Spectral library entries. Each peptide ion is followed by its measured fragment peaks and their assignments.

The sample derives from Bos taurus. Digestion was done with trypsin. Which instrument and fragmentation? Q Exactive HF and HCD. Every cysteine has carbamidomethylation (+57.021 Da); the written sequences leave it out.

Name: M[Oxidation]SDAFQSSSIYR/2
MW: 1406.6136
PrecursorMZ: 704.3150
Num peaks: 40
110.071 39
120.081 32 imm(F)
129.102 29
136.076 31 imm(Y)
147.113 39
169.133 21
173.129 63 int(SI-CO)
175.119 44 y1
192.103 18
197.129 21
201.124 26 int(SI)
207.079 24 a2
235.075 42 b2
237.124 25
260.199 18
316.152 31
350.101 40 b3
387.187 19
421.138 29 b4
435.221 26
625.330 24 y5
686.382 24
695.344 22
712.359 69 y6
787.424 27
823.404 20
840.420 100 y7
874.475 26
922.457 41
945.499 40
987.488 80 y8
1044.573 41
1058.527 46 y9
1059.515 26
1148.509 33
1173.547 38 y10
1174.566 18
1207.595 27
1260.573 25 y11
1261.591 23
Assignment confidence: near certain, 99%

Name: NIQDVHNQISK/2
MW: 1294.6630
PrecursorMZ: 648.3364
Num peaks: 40
110.071 16 imm(H)
129.102 78 y1-H2O
147.113 30 y1
171.076 21
175.119 54
196.146 16
197.129 12
200.139 74 a2
214.155 51
224.140 25
227.106 15
227.485 15
228.135 22 b2
234.144 23 y2
242.153 44
248.161 21
279.134 38
352.235 35
374.172 24
407.229 33
503.213 22
515.254 13
526.273 14
563.777 100
589.331 12 y5
592.300 17
604.322 12
615.822 25
630.363 42
631.345 57
639.825 16 p-NH3++
726.401 15 y6
755.346 18
825.466 12 y7
826.390 18
897.421 18
940.506 19
1029.496 50
1051.506 23 y9-NH3
1068.539 24 y9
Assignment confidence: near certain, 99%